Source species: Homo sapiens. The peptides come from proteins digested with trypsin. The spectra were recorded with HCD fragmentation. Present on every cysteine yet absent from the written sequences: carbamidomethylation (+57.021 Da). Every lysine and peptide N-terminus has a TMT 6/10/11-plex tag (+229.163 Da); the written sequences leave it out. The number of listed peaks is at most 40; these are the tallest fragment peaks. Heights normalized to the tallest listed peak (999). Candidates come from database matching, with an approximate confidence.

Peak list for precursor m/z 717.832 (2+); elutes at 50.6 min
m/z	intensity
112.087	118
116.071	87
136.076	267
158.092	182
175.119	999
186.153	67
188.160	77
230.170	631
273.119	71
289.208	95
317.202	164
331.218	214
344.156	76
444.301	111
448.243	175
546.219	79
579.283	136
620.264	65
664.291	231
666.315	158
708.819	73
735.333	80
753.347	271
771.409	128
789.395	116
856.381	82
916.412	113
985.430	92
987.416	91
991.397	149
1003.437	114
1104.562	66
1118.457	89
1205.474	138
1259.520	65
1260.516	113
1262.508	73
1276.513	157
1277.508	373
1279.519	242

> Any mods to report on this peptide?
The answer is no.

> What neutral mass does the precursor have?
Neutral mass: 1433.649 Da; formula: (m/z − 1.00728) × 2.

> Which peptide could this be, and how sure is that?
SMMSSYSAADR (confident)

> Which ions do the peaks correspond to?
175.12 is y1; 230.17 is whole tag; 753.35 is b5; 136.08 is imm. Y; 158.09 is y1-NH3; 448.24 is b2; 317.20 is b1; 666.32 is b4; 579.28 is b3; 112.09 is imm. R-NH3; 1003.44 is b7; 916.41 is b6; 289.21 is a1; 985.43 is b7-H2O; 987.42 is y9; 1118.46 is y10; 856.38 is y8; 735.33 is b5-H2O; 344.16 is y3-NH3; 273.12 is y2-NH3